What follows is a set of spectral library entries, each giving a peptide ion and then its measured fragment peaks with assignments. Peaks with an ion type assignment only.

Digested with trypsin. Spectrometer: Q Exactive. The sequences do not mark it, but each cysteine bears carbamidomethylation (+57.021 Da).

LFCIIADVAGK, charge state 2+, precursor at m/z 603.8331
120.081 999 immonium F
129.102 55 y1-18
133.043 250 immonium C(cam)
186.125 74 y2-18
204.134 237 y2
233.165 273 a2
246.127 382 internal CI-28
261.159 120 b2
274.122 106 internal CI
275.172 162 y3
286.140 55 internal ADV
300.156 74 internal IAD
374.240 109 y4
387.207 79 internal CII
421.193 68 b3
673.385 256 y7
Confidence: very high